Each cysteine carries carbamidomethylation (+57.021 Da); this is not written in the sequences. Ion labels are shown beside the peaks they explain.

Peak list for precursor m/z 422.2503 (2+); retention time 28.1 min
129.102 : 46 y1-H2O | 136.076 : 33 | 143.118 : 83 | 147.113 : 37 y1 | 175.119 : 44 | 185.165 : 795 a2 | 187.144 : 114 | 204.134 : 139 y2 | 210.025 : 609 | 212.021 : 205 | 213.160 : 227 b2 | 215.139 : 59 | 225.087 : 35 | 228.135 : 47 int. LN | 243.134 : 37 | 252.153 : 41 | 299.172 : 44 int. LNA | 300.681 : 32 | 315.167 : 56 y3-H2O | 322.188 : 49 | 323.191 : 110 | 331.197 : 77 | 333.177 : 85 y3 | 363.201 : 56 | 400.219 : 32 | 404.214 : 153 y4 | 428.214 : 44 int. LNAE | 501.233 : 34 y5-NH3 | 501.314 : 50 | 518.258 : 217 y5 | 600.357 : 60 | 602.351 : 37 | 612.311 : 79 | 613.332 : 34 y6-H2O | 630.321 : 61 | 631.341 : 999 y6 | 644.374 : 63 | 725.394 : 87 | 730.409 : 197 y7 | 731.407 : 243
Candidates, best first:
- LVLNAEGK [99%]
Calculated monoisotopic mass: 842.4862 Da
Precursor mass error: -0.1 ppm
Backbone bonds with an ion: 7 of 7
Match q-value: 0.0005
Source protein: Pyridine nucleotide-disulfide oxidoreductase family protein (cbdbA1059, A0A916KMQ1)
Observed mass: 842.486 Da

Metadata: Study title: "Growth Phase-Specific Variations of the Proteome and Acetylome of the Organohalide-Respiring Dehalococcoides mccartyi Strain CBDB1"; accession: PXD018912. Species: Dehalococcoides mccartyi CBDB1. The study examines how the proteome and the lysine acetylome of the organohalide-respiring bacterium Dehalococcoides mccartyi strain CBDB1 change across growth phases when it grows on 1,2,3-trichlorobenzene. Triplicate cultures were harvested in exponential and stationary phase. A second experiment also covered the inoculum and a control culture without electron acceptor, alongside transcript quantification of reductive dehalogenase genes. Sample conditions: strain: CBDB1; material: cells; medium: carbonate-buffered synthetic medium with acetate, hydrogen and 1,2,3-trichlorobenzene. Digestion: trypsin.